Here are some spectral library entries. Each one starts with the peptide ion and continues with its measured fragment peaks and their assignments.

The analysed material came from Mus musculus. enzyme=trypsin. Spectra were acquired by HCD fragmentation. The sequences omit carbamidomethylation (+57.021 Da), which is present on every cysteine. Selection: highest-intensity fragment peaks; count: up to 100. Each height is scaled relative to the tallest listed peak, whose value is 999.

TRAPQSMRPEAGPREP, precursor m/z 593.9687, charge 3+
102.055 68 E immonium
104.053 154 M immonium
110.072 83
112.087 59 R-NH3 immonium
113.071 55
115.087 154
116.071 456 y1
127.087 213 int(GP-CO)
129.102 434
134.494 77
135.122 273
143.081 287
147.113 50
148.488 70
148.572 71
148.578 57
155.081 96 int(GP)
155.980 59
157.109 52
171.077 281
175.119 217
199.108 93
216.134 68
226.118 66 int(PQ)
227.103 325 y2-H2O
237.133 69
241.129 468 b2-NH3
258.155 316 b2
271.123 69
284.124 56
288.202 55
295.141 202
305.570 741
312.166 94 b3-NH3
329.193 176 b3
368.672 86
377.677 156
380.176 210
404.209 83
426.714 159 y8++
436.700 999
450.746 74
464.742 648 b8++
465.211 59
483.231 335
484.573 61 y13+++
484.905 63 y13+++ isotope
496.254 50 y9-NH3++
496.751 52 y9-NH3++ isotope
504.757 51
512.600 490
516.802 155
517.268 84
518.605 65
531.607 71
546.283 443
554.305 94 b5
555.289 198 y5
555.614 380
561.618 442
573.840 210
577.789 248 b10++
579.293 712
586.339 355
587.963 72 prec-H2O+++
588.296 270 prec-NH3+++
589.279 167
613.308 65 b11++
613.802 177 y11++
626.326 296 y6
633.308 56 b12-NH3++
639.828 56
641.336 149 b6
641.819 391 b12++
646.298 191
653.297 77
678.329 89
698.860 95
725.852 54
726.357 794 y13++
736.337 238
745.886 94
747.386 63
754.347 281
755.362 83 y7
759.346 557
759.885 263 b14-NH3++
761.876 894 y14++
772.379 79 b7
782.875 52
810.407 74
810.910 88
814.882 59
824.407 270 b15-NH3++
825.418 292
852.420 700 y8
872.393 531
882.440 67
910.437 329
929.416 577
Estimated confidence: near certain, 99%